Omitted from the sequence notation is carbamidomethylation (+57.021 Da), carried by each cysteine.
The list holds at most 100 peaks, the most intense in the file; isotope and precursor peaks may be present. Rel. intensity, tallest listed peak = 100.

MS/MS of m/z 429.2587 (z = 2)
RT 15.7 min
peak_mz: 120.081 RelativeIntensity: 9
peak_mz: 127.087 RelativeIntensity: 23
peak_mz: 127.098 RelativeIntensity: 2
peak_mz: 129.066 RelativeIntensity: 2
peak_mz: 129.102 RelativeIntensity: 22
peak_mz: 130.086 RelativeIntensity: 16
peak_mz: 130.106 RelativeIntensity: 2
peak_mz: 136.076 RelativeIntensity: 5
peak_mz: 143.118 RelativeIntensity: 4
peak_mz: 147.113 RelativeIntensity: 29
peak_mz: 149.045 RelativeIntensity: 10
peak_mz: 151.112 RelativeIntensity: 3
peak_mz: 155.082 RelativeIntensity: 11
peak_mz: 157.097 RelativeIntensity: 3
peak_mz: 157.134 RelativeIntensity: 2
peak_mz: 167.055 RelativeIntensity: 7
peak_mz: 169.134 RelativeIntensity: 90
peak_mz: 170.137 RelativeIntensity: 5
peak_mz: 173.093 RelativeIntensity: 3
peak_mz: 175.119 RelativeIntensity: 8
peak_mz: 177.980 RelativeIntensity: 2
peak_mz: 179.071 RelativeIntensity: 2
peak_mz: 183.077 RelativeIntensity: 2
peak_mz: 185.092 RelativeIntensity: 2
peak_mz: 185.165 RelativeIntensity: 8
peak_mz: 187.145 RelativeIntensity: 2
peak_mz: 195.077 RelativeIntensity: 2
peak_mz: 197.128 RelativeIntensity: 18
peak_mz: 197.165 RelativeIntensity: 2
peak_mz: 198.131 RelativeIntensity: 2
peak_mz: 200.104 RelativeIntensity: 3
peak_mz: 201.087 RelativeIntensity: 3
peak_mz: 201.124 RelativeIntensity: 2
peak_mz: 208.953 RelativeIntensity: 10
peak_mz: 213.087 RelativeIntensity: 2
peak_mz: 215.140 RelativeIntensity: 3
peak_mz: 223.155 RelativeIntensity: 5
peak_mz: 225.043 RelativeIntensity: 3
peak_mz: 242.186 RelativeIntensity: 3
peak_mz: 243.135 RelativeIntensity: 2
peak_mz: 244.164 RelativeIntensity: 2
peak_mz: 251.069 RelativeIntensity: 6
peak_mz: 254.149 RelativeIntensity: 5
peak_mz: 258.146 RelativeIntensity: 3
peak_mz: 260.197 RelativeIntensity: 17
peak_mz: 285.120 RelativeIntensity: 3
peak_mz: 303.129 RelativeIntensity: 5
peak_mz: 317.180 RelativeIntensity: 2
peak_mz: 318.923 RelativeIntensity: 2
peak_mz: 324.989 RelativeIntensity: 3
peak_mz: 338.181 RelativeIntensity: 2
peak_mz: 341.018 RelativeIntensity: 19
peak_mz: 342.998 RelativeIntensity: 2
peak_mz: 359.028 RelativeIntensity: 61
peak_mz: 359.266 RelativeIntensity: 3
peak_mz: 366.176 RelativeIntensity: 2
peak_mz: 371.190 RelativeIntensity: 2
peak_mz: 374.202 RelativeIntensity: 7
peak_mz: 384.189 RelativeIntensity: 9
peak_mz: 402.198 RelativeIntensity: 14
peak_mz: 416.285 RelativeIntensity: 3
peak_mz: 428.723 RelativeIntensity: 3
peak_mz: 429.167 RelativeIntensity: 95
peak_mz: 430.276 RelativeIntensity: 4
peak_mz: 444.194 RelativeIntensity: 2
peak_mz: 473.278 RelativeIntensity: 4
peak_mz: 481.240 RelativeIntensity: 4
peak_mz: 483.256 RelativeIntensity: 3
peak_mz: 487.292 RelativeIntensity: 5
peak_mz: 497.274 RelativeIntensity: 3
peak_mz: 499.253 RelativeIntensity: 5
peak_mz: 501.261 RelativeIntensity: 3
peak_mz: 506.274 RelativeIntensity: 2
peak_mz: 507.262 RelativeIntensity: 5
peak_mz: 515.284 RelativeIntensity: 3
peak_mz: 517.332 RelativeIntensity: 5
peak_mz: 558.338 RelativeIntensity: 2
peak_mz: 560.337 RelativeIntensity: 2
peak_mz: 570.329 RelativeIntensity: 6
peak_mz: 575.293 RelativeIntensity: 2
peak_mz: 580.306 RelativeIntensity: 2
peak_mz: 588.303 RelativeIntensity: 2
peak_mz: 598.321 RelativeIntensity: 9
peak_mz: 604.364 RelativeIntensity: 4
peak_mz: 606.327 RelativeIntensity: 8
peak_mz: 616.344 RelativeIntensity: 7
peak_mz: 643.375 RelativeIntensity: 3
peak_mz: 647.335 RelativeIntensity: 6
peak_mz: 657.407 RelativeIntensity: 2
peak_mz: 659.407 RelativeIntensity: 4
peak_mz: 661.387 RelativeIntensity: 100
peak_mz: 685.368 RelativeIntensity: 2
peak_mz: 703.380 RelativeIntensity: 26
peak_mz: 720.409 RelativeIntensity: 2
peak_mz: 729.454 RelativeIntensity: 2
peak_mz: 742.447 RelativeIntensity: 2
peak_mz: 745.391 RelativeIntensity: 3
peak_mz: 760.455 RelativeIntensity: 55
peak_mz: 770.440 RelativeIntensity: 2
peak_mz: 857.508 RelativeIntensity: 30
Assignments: 147.113 (y1 +K), 260.197 (y2 +I), 359.266 (y3 +V), 416.285 (y4 +G), 517.332 (y5 +T), 604.364 (y6 +S), 661.387 (y7 +G), 760.455 (y8 +V), 197.128 (b2 +PV), 254.149 (b3 +G), 499.253 (b6 +STG), 598.321 (b7 +V), 129.102 (y1-H2O), 130.086 (y1-NH3), 242.186 (y2-H2O), 643.375 (y7-H2O), 742.447 (y8-H2O), 481.240 (b6-H2O), 580.306 (b7-H2O), 169.134 (a2), 857.508 (p), 157.097 (int VG), 258.146 (int TGV), 303.129 (int GSTG), 130.106 (y1-H2O isotope), 170.137 (a2 isotope), 198.131 (b2 isotope)
Assignment: PVGSTGVIK (prob. 0.90)
Modifications: none | Calculated mass: 856.5018 Da | Mass error: +1.2 ppm | Share of listed intensity explained: 48% | Neutral mass: 856.503 Da

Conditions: The origin of the sample is Homo sapiens. The sample: material: laser-microdissected glomeruli (FFPE kidney biopsy). Digestion protease: trypsin.